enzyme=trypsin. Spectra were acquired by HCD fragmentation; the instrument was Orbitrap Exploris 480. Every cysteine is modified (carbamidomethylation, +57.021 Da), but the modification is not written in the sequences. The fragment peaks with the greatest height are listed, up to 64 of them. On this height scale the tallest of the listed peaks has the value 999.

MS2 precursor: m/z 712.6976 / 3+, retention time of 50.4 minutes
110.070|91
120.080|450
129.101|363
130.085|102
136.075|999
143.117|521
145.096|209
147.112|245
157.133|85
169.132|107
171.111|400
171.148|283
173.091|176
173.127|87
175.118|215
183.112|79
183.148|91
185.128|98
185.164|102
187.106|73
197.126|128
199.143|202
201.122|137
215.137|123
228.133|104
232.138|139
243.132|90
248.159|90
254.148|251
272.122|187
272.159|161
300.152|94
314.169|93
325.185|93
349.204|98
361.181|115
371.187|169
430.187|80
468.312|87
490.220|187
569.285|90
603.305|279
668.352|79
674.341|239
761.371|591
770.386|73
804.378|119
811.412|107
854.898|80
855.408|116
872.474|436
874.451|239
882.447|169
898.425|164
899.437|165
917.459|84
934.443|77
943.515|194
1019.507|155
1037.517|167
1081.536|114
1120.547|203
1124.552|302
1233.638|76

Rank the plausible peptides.
VVDGVATQEISYLSAIEEGR
How sure: near certain, 99%
Could also be: -

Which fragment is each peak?
136.075 = imm. Y | 171.148 = a2+ | 175.118 = y1+ | 199.143 = b2+ | 228.133 = int GVA | 232.138 = y2+ | 272.122 = int VDG | 314.169 = b3+ | 361.181 = y3+ | 371.187 = b4+ | 430.187 = int ATQE | 490.220 = y4+ | 603.305 = y5+ | 674.341 = y6+ | 761.371 = y7+ | 770.386 = b8+ | 874.451 = y8+ | 899.437 = b9+ | 1019.507 = y9-H2O+ | 1037.517 = y9+ | 1081.536 = b11-H2O+ | 1124.552 = y10+
Likely co-fragmented peptide: GLTASTGMDALTHAIEGYTTK (3+, m/z 713.35): 147.112 = y1+ | 171.111 = b2+ | 248.159 = y2+ | 272.159 = b3+ | 349.204 = y3+ | 569.285 = y5+ | 811.412 = y7+ | 882.447 = y8+ | 1120.547 = y10+ | 1233.638 = y11+